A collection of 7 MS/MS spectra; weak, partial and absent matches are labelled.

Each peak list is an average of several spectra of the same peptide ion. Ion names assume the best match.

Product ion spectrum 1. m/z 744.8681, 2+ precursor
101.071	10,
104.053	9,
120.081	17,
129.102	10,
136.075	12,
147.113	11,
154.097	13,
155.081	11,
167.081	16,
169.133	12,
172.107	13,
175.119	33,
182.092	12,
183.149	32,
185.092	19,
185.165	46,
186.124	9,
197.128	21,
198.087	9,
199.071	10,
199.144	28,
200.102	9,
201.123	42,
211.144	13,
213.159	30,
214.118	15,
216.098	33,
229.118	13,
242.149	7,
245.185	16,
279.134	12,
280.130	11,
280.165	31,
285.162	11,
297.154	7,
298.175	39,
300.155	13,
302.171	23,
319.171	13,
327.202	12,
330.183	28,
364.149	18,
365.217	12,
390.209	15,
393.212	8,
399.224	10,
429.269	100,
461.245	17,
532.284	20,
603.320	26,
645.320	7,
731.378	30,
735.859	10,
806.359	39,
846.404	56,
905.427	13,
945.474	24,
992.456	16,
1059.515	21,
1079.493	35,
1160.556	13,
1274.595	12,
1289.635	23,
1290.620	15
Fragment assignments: 175.119 = y1, 319.171 = y3, 390.209 = y4, 461.245 = y5, 532.284 = y6, 603.320 = y7, 731.378 = y8, 846.404 = y9, 945.474 = y10, 213.159 = b2, 185.165 = a2, 735.859 = p-H2O²⁺, 198.087 = int ASG-H2O, 214.118 = int AAA, 216.098 = int ASG, 101.071 = immonium Q
Ranking:
#1 LVN[+0.9840]TN[+0.9840]VDQAAAASGR	very high
Order taken from the database: L1-V2, N3-N5, S13-G14

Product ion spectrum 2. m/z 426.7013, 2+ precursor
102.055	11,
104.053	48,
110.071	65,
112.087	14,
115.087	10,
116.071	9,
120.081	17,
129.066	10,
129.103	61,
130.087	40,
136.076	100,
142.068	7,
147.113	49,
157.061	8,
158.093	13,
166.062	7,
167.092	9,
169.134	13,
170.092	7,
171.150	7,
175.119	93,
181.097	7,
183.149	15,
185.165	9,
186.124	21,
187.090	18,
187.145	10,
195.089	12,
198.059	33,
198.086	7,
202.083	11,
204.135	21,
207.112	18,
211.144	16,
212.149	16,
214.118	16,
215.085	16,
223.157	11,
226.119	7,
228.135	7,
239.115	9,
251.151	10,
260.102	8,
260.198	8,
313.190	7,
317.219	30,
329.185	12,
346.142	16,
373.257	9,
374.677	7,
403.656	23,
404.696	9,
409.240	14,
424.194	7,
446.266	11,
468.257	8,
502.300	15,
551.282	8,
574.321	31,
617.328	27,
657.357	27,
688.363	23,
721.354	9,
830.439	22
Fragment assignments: 147.113 = y1, 260.198 = y2, 317.219 = y3, 446.266 = y4, 574.321 = y6, 721.354 = y7, 129.103 = y1-H2O, 130.087 = y1-NH3, 657.357 = y7-CH4SO, 215.085 = b2-CH4SO, 102.055 = immonium E, 104.053 = immonium M
Ranking:
#1 MM[+15.9949]GAEGLK	moderate
#2 M[+15.9949]MGAEGLK	very low
The peaks do not settle the modification site.

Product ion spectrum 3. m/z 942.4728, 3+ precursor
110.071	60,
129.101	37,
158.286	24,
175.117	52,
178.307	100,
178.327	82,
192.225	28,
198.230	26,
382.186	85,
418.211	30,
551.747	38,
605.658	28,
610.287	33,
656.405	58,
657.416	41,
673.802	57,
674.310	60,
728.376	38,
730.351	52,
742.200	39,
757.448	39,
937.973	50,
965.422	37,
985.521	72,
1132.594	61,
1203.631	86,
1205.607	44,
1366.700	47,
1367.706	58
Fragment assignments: 175.117 = y1, 656.405 = y6, 757.448 = y7, 985.521 = y9, 1132.594 = y10, 1203.631 = y11, 1366.700 = y12, 382.186 = b3, 610.287 = b5, 673.802 = b11²⁺, 730.351 = b12²⁺, 110.071 = immonium H, 657.416 = y6 M+1, 674.310 = b11²⁺ M+1, 1367.706 = y12 M+1
Ranking:
#1 MLHEVQDVHEQLYAFNNTPIGTLR	high
Order taken from the database: M1-H3, E4-V5, Q6-Q11, P19-L23

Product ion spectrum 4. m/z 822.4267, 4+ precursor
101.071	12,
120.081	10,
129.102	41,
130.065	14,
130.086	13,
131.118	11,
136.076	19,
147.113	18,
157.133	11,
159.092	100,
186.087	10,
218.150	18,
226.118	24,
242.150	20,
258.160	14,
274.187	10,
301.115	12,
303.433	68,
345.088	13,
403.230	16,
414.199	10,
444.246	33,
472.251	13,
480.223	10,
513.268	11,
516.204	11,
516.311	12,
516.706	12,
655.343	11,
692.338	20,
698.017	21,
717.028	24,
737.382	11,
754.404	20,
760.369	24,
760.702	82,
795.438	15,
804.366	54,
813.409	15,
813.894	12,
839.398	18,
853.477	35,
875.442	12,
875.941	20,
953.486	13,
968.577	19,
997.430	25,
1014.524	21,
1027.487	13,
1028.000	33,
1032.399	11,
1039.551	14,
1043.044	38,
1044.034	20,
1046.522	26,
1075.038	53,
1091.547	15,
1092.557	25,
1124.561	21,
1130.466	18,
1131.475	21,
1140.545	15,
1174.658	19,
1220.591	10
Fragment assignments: 147.113 = y1, 218.150 = y2, 444.246 = y4, 258.160 = y7³⁺, 968.577 = y9, 795.438 = y14²⁺, 1046.522 = y18²⁺, 698.017 = y18³⁺, 1075.038 = y19²⁺, 717.028 = y19³⁺, 1124.561 = y20²⁺, 242.150 = b2, 655.343 = b6, 754.404 = b7, 853.477 = b8, 1039.551 = b9, 129.102 = y1-H2O, 130.086 = y1-NH3, 1014.524 = y18-CH4SO²⁺, 1043.044 = y19-CH4SO²⁺, 1092.557 = y20-CH4SO²⁺, 737.382 = b7-NH3, 301.115 = int NAD, 414.199 = int NADL, 101.071 = immonium Q, 120.081 = immonium F, 159.092 = immonium W
Ranking:
#1 LQNADLVVWVGPEM[+15.9949]EAFM[+15.9949]QKPVSKLPEAK	high
Order taken from the database: L1-Q2, N3-L6, P12-E15, A16-K20, P21-V22, S23-L25, P26-E27

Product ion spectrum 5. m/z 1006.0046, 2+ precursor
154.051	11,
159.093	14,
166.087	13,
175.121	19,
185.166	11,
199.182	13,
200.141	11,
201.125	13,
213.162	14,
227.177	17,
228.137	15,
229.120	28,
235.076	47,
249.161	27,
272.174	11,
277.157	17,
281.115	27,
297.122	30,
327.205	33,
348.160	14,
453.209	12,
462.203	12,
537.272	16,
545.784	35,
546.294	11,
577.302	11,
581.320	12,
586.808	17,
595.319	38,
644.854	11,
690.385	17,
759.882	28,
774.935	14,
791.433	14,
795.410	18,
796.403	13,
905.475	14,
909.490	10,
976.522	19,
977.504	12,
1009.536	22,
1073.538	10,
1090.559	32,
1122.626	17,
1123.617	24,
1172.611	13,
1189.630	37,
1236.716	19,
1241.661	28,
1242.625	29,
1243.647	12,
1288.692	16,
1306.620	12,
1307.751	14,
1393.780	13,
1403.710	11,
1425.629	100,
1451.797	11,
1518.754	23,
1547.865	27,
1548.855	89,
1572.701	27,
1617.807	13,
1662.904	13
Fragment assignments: 166.087 = y1, 281.115 = y2, 277.157 = b2, 577.302 = b5, 690.385 = b6, 791.433 = b7, 905.475 = b8, 976.522 = b9, 1090.559 = b10, 545.784 = b10²⁺, 1189.630 = b11, 595.319 = b11²⁺, 1288.692 = b12, 644.854 = b12²⁺, 1403.710 = b13, 1518.754 = b14, 759.882 = b14²⁺, 1617.807 = b15, 1073.538 = b10-NH3, 537.272 = b10-NH3²⁺, 1172.611 = b11-NH3, 586.808 = b11-NH3²⁺, 249.161 = a2, 546.294 = b10²⁺ M+1
Ranking:
#1 LYGDKLTNANVVDDVIDF	very high
Order taken from the database: L1-Y2, G3-K5

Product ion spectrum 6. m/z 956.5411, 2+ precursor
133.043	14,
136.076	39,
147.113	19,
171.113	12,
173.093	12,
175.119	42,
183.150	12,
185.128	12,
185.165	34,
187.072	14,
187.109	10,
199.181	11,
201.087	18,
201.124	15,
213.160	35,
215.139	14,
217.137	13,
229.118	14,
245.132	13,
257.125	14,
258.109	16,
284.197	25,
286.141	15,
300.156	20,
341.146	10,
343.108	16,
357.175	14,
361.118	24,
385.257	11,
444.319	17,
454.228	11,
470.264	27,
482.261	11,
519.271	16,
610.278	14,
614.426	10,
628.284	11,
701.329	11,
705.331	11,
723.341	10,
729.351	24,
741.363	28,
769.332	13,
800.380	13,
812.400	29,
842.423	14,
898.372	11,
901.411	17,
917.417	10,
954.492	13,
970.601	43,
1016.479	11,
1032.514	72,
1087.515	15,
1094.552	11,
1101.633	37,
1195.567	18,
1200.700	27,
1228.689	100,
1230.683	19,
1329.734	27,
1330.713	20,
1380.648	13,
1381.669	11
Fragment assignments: 147.113 = y1, 1228.689 = y11, 1329.734 = y12, 213.160 = b2, 284.197 = b3, 470.264 = b5, 185.165 = a2, 258.109 = int AAD, 286.141 = int TPS, 300.156 = int ADL, 357.175 = int VAAD
Ranking:
#1 LVAADLTPSETAQLNLKK	high
Order taken from the database: L1-V2, A4-D5, P8-K17

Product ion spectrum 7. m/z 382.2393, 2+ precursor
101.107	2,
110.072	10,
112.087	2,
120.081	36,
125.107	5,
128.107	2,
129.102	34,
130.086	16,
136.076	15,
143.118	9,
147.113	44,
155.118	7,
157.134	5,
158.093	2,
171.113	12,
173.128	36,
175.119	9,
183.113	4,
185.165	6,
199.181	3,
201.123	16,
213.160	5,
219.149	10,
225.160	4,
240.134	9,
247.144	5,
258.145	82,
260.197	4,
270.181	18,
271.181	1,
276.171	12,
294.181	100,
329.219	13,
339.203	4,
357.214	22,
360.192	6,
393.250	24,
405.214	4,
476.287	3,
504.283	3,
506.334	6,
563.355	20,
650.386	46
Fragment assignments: 147.113 = y1, 294.181 = y2, 393.250 = y3, 506.334 = y4, 563.355 = y5, 650.386 = y6, 201.123 = b2, 258.145 = b3, 129.102 = y1-H2O, 130.086 = y1-NH3, 276.171 = y2-H2O, 183.113 = b2-H2O, 240.134 = b3-H2O, 173.128 = a2, 143.118 = int GL-CO, 171.113 = int GL, 185.165 = int LV-CO, 213.160 = int LV, 219.149 = int VF-CO, 247.144 = int VF, 270.181 = int GLV, 357.214 = int SGLV, 101.107 = immonium K, 120.081 = immonium F, 271.181 = int GLV M+1
Ranking:
#1 LSGLVFK	very high
Order taken from the database: none

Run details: This one is from Escherichia coli. Which fragmentation method? HCD.